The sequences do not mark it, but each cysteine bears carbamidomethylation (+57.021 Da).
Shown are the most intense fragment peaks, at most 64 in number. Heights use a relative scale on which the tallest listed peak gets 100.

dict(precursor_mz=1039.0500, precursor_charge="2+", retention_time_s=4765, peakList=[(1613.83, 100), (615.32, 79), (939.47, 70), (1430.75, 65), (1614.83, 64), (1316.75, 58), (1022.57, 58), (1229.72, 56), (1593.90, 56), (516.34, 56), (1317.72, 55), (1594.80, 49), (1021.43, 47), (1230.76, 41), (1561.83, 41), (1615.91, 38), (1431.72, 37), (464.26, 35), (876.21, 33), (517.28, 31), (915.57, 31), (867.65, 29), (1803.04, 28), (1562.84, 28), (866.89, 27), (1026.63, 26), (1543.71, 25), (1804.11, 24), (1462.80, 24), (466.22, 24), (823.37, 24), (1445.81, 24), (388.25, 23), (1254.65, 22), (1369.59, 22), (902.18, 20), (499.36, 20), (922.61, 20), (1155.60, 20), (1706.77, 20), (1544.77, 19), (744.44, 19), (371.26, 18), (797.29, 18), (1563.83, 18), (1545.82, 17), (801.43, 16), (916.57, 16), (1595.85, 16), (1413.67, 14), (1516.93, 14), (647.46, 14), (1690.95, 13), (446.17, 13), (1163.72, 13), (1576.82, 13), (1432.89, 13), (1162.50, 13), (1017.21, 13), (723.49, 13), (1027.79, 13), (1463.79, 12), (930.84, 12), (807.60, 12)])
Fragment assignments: 388.25 y3 +IQK, 516.34 y4 +Q, 801.43 y7 +SVV, 915.57 y8 +N, 1229.72 y11 +GEQ, 1316.75 y12 +S, 1430.75 y13 +N, 1593.90 y14 +Y, 1706.77 y15 +I, 939.47 y17^2+ +GL, 371.26 b4, 647.46 b6 +IY, 1162.50 b11, 1462.80 b14 +NSV, 1561.83 b15 +V, 1803.04 b17 +QI, 499.36 y4-17, 1026.63 y9-17, 1155.60 y10-17, 1413.67 y13-17, 1576.82 y14-17, 466.22 b5-18, 744.44 b7-17, 1445.81 b14-17, 615.32 y5 or y11^2+, 916.57 y8 M+1, 1027.79 y9-17 M+1, 1230.76 y11 M+1, 1317.72 y12 M+1, 1431.72 y13 M+1, 1463.79 b14 M+1, 1562.84 b15 M+1, 1594.80 y14 M+1, 1804.11 b17 M+1
Candidates:
1. TVGLIYNSGEQNSVVQIQK (0.99)
Mods: none | Theoretical neutral mass: 2076.0851 Da | Bond coverage: 12 of 18 | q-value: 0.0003 | Protein: Putative ABC transport system substrate-binding protein (HNR31_001954, A0A7W0BY26) | Residues: 175-193 | Measured neutral mass: 2076.085 Da | Order taken from the database: T1-V2, G3-L4, G9-Q11, S13-V14, Q18-K19

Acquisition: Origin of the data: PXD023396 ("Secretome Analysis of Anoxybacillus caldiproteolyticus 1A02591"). Material from Thermaerobacillus caldiproteolyticus was analysed. Sample details: strain: 1A02591; material: culture supernatant (secretome); medium: casein medium (0.3% casein, 0.2% yeast extract, artificial seawater, pH 7.5); time: 12 h growth at 55°C; extract: TCA/acetone precipitated proteins, trypsin digest; genome: JAEILW000000000. The peptides result from digestion with trypsin. Instrument: LTQ Orbitrap Elite (fragmentation by CID). Fragment masses are of low resolution, good to about 0.5 m/z.